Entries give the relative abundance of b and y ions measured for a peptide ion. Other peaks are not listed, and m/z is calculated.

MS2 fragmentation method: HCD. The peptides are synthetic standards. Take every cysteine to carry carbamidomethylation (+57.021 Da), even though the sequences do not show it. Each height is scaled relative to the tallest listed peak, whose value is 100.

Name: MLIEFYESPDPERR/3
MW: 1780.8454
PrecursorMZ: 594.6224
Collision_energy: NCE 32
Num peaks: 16
166.114 1 y(2)(2+)
175.119 17 y(1)
245.132 40 b(2)
279.161 25 y(4)(2+)
331.220 11 y(2)
358.216 4 b(3)
385.201 4 y(6)(2+)
428.717 19 y(7)(2+)
493.239 7 y(8)(2+)
557.315 65 y(4)
574.770 21 y(9)(2+)
648.304 59 y(10)(2+)
712.826 73 y(11)(2+)
769.368 100 y(12)(2+)
825.910 27 y(13)(2+)
856.427 4 y(7)

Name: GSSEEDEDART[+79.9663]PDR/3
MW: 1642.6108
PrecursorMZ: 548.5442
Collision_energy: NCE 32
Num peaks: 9
145.061 26 b(2)
175.119 47 y(1)
387.199 77 y(3)
398.179 51 y(6)(2+)
520.214 24 y(8)(2+)
577.727 55 y(9)(2+)
642.249 100 y(10)(2+)
706.770 38 y(11)(2+)
750.286 67 y(12)(2+)

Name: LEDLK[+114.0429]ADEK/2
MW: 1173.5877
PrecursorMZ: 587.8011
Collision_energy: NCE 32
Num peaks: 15
147.113 12 y(1)
243.134 41 b(2)
276.155 24 y(2)
358.161 33 b(3)
391.182 11 y(3)
462.219 36 y(4)
466.738 3 y(7)(2+)
471.245 11 b(4)
704.357 37 y(5)
713.383 5 b(5)
784.420 2 b(6)
817.441 30 y(6)
899.447 3 b(7)
932.468 100 y(7)
1061.511 41 y(8)

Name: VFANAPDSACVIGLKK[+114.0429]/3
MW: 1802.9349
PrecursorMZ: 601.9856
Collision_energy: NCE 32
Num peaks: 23
247.144 36 b(2)
261.156 28 y(1)
318.181 7 b(3)
336.724 4 y(5)(2+)
389.251 47 y(2)
432.224 7 b(4)
502.335 26 y(3)
503.261 25 b(5)
559.356 100 y(4)
651.348 44 y(11)(2+)
672.440 84 y(5)
686.866 10 y(12)(2+)
715.341 6 b(7)
771.509 28 y(6)
802.373 7 b(8)
873.410 10 b(9)
931.539 25 y(7)
1002.576 9 y(8)
1033.441 10 b(10)
1089.609 11 y(9)
1132.509 4 b(11)
1204.635 7 y(10)
1301.688 19 y(11)

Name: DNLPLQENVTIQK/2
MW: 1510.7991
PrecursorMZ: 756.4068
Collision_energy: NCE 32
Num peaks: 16
147.113 12 y(1)
230.077 100 b(2)
275.171 9 y(2)
343.161 9 b(3)
388.255 7 y(3)
489.303 12 y(4)
585.330 33 y(10)(2+)
588.372 4 y(5)
641.872 7 y(11)(2+)
681.357 13 b(6)
702.414 8 y(6)
831.457 17 y(7)
959.516 26 y(8)
1023.511 8 b(9)
1072.600 8 y(9)
1169.652 68 y(10)

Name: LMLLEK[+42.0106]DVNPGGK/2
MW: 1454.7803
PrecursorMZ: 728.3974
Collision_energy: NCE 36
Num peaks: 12
147.113 10 y(1)
204.134 8 y(2)
245.132 70 b(2)
261.156 10 y(3)
358.216 100 b(3)
472.251 24 y(5)
571.320 12 y(6)
686.347 15 y(7)
856.452 18 y(8)
985.495 22 y(9)
1098.586 12 b(9)
1211.663 5 y(11)

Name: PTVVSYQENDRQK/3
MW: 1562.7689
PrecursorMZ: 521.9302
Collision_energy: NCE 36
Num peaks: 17
147.113 34 y(1)
199.108 77 b(2)
298.176 31 b(3)
431.272 34 y(3)
459.225 18 y(7)(2+)
484.277 16 b(5)
540.757 17 y(8)(2+)
584.273 83 y(9)(2+)
633.807 74 y(10)(2+)
660.342 63 y(5)
683.341 10 y(11)(2+)
733.865 17 y(12)(2+)
789.385 100 y(6)
917.444 64 y(7)
1080.507 34 y(8)
1167.539 81 y(9)
1266.607 40 y(10)

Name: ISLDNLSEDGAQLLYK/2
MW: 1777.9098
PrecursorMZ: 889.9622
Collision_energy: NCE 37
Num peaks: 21
147.113 41 y(1)
201.123 100 b(2)
310.176 83 y(2)
314.207 4 b(3)
423.260 52 y(3)
429.234 25 b(4)
536.344 51 y(4)
543.277 35 b(5)
656.361 6 b(6)
664.403 18 y(5)
735.440 8 y(6)
792.461 37 y(7)
907.488 26 y(8)
1036.531 18 y(9)
1044.484 2 b(10)
1115.521 2 b(11)
1123.563 62 y(10)
1236.647 12 y(11)
1350.690 7 y(12)
1465.717 5 y(13)
1665.833 1 y(15)

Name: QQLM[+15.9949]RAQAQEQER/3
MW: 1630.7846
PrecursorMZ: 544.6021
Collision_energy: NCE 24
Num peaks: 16
175.119 8 y(1)
257.124 12 b(2)
304.162 2 y(2)
345.164 8 y(5)(2+)
370.208 2 b(3)
372.695 20 b(6)(2+)
380.683 10 y(6)(2+)
432.220 18 y(3)
472.243 5 b(8)(2+)
558.281 45 y(9)(2+)
561.263 48 y(4)
631.799 55 y(10)(2+)
688.341 100 y(11)(2+)
689.321 45 y(5)
760.358 38 y(6)
888.417 8 y(7)

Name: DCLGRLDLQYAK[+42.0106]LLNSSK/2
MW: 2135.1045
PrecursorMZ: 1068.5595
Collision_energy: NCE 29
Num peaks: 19
147.113 14 y(1)
234.145 32 y(2)
321.177 50 y(3)
435.220 100 y(4)
548.304 72 y(5)
661.388 63 y(6)
715.356 10 b(6)
738.369 41 b(12)(2+)
830.383 77 b(7)
902.531 18 y(8)
943.467 12 b(8)
1011.046 69 y(17)(2+)
1065.594 13 y(9)
1071.525 44 b(9)
1234.589 33 b(10)
1305.626 57 b(11)
1475.731 42 b(12)
1588.815 42 b(13)
1701.899 11 b(14)

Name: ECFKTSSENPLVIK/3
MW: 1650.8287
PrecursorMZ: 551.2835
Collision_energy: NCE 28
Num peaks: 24
147.113 17 y(1)
260.197 18 y(2)
285.205 42 y(5)(2+)
290.081 8 b(2)
342.226 8 y(6)(2+)
359.265 15 y(3)
450.263 1 y(8)(2+)
472.349 12 y(4)
544.303 2 y(10)(2+)
569.402 100 y(5)
590.751 2 b(10)(2+)
608.351 13 y(11)(2+)
647.293 4 b(11)(2+)
681.885 31 y(12)(2+)
683.445 42 y(6)
753.369 1 b(13)(2+)
761.900 9 y(13)(2+)
812.488 11 y(7)
840.356 2 b(7)
899.520 7 y(8)
969.398 4 b(8)
986.552 4 y(9)
1083.441 3 b(9)
1087.599 8 y(10)

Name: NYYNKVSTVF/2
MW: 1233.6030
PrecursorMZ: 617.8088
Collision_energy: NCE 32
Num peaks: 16
166.086 100 y(1)
265.155 27 y(2)
278.114 63 b(2)
391.695 2 b(6)(2+)
435.211 2 b(7)(2+)
441.177 36 b(3)
453.234 3 y(4)
555.220 13 b(4)
680.398 12 y(6)
683.315 14 b(5)
782.383 35 b(6)
794.441 17 y(7)
869.415 12 b(7)
957.504 26 y(8)
970.463 24 b(8)
1069.531 3 b(9)

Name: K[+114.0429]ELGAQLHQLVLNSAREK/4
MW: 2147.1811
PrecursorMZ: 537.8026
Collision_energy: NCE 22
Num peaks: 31
147.113 10 y(1)
295.666 11 y(5)(2+)
352.688 16 y(6)(2+)
372.188 21 b(2)
409.230 10 y(7)(2+)
432.246 13 y(11)(3+)
469.940 5 y(12)(3+)
482.281 6 b(12)(3+)
485.272 20 b(3)
496.270 13 b(8)(2+)
503.294 16 y(4)
512.627 4 y(13)(3+)
515.306 13 y(9)(2+)
549.306 9 b(14)(3+)
555.313 50 y(15)(3+)
560.299 17 b(9)(2+)
579.336 32 y(10)(2+)
590.326 31 y(5)
593.008 100 y(16)(3+)
613.330 7 b(5)
616.841 53 b(10)(2+)
636.022 18 y(17)(3+)
647.865 30 y(11)(2+)
666.375 92 b(11)(2+)
668.032 28 b(17)(3+)
704.369 45 y(6)
722.917 39 b(12)(2+)
741.389 12 b(6)
779.939 14 b(13)(2+)
817.453 13 y(7)
854.473 7 b(7)